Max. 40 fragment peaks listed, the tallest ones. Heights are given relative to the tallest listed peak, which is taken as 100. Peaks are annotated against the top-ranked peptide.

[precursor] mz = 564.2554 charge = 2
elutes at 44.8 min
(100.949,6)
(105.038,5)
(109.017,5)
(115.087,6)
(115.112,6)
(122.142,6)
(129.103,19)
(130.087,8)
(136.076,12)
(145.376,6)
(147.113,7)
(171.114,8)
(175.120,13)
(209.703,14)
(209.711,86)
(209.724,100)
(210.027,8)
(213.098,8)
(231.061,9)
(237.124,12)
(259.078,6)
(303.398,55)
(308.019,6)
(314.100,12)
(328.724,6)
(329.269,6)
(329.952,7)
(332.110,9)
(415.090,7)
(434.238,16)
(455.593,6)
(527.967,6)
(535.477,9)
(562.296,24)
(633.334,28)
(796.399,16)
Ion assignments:
y(6)+: 633.33
y(5)+: 562.30
y(4)+: 434.24
y(7)+: 796.40
y(1)+: 175.12
b(3)-H2O+: 314.10
imm Y: 136.08
b(3)+: 332.11
b(2)+: 231.06
Rank 1: DDTYAQSATR (prob. 99%)
Elemental formula: C45H70N14O20
Theoretical neutral mass: 1126.4891 Da
Error: +6.4 ppm
Source protein: FAD-dependent oxidoreductase domain-containing protein 1 homolog (l(2)37Bb, Q9VJ10)
Protein positions: 132-141
Protein's organism: Drosophila melanogaster

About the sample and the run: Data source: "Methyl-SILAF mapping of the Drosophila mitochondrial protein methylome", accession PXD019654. The material is from Drosophila melanogaster. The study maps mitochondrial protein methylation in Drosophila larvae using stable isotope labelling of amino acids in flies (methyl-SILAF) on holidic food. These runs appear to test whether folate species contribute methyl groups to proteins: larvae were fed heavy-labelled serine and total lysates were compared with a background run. Proteolysis was carried out with trypsin. The peptide ions were fragmented by HCD.